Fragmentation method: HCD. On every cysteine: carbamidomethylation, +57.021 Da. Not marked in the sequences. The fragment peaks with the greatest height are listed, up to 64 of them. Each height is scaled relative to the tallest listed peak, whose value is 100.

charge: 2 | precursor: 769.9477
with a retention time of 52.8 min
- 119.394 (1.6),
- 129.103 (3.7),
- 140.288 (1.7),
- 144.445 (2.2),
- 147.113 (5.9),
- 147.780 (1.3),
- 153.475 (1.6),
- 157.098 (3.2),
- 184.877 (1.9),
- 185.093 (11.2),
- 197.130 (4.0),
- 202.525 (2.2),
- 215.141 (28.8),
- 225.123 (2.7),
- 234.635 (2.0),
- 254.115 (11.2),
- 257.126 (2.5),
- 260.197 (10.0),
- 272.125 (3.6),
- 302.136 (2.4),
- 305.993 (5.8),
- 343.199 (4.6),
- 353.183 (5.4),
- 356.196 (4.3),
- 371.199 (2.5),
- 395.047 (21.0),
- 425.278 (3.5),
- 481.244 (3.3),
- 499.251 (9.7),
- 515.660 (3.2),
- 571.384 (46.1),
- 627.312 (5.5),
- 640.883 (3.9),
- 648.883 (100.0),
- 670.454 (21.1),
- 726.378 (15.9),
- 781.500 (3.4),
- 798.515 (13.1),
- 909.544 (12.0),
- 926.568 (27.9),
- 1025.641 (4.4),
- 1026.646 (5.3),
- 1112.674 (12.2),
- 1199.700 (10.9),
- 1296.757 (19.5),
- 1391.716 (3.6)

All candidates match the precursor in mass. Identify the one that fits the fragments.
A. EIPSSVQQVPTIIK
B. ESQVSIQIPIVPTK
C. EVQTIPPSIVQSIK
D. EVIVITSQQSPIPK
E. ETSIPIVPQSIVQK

Best fit: A

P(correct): 0.99
Annotation: y1 147.113, y2 260.197, y5 571.384, y6 670.454, y7 798.515, y8 926.568, y9 1025.641, y10 1112.674, y11 1199.700, y12 1296.757, y12++ 648.883, y1-H2O 129.103, y8-NH3 909.544, b2-H2O 225.123, a2 215.141, internal PS-CO 157.098, internal PS 185.093, internal VP 197.130, internal PSS-H2O 254.115, internal QQ 257.126, internal PSS 272.125, internal VQQ 356.196, internal PTII 425.278, internal PSSVQ 499.251, internal PSSVQQ 627.312, y9 isotope 1026.646